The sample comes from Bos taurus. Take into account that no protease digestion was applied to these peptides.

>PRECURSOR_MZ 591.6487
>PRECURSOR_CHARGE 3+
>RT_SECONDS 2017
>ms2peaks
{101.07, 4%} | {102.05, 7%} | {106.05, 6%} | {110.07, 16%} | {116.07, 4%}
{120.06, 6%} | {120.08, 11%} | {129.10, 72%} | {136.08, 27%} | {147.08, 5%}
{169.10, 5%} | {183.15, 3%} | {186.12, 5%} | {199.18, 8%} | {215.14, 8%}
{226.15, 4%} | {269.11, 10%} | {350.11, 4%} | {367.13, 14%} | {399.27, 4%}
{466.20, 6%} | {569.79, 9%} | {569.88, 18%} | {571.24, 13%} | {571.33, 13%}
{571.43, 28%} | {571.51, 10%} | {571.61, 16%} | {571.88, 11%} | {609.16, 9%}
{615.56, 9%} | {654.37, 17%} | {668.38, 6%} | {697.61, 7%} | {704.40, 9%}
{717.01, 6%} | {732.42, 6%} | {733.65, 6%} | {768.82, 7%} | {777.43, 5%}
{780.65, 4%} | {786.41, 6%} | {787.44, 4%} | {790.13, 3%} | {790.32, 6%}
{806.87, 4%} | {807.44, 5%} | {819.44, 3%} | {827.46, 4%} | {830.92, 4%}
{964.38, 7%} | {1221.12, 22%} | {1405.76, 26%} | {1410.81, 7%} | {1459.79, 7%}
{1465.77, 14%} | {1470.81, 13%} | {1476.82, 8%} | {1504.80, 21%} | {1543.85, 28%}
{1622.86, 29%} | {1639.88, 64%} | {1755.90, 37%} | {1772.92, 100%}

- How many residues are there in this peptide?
  Residues: 15.

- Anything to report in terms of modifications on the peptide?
  None to report.

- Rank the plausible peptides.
  DNHVVVLTRNKEVYS
Probability correct: 99%

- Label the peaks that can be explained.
  102.05 -> Imm-E | 106.05 -> y1 | 110.07 -> Imm-H | 136.08 -> Imm-Y | 269.11 -> y2 | 350.11 -> b3-NH3 | 367.13 -> b3 | 466.20 -> b4 | 654.37 -> y11^2 | 777.43 -> b7 | 1405.76 -> b12 | 1476.82 -> a13 | 1504.80 -> b13 | 1543.85 -> y13 | 1639.88 -> y14-H2O | 1772.92 -> precursor

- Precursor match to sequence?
  We calculate m/z 591.6478, so the error is +1.5 ppm.

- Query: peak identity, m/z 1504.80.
  m/z 1504.80 is labelled b13, which refers to the first 13 residues (DNHVVVLTRNKEV), charge 1+.